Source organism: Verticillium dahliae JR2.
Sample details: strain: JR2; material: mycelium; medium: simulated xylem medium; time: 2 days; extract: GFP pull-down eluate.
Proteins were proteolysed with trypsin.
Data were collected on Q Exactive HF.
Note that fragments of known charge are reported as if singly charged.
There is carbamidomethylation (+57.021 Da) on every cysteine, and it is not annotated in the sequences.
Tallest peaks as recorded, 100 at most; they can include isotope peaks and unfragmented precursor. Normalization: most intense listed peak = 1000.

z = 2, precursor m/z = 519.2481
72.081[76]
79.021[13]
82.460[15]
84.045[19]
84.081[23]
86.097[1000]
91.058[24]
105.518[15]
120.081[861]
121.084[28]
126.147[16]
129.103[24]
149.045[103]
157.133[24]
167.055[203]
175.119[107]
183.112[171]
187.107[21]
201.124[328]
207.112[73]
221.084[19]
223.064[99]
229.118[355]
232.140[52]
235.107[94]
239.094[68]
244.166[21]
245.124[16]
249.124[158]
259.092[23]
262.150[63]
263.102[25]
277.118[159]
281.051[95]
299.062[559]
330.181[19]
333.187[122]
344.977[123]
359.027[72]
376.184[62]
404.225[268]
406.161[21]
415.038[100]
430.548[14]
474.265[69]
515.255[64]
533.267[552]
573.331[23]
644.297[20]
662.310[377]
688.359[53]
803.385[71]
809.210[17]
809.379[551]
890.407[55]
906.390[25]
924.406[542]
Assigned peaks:
y1 +R 175.119
y2 +S 262.150
y3 +A 333.187
y4 +A 404.225
y5 +E 533.267
y6 +E 662.310
y7 +F 809.379
y8 +D 924.406
b2 +ID 229.118
b3 +F 376.184
y2-NH3 245.124
y5-H2O 515.255
y6-H2O 644.297
y8-H2O 906.390
a2 201.124
int DF-CO 235.107
int FE-CO 249.124
int EE 259.092
int DF 263.102
int FE 277.118
int FEE 406.161
Imm-E-H2O 84.045
Imm-L/I 86.097
Imm-F 120.081
Imm-F isotope 121.084
Sequence: IDFEEAASR
Confidence in the match: near certain, 99%
PTMs: none
Calculated mass: 1036.4825 Da
Precursor error: -0.9 ppm
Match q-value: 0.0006
Order not shown by the fragments: none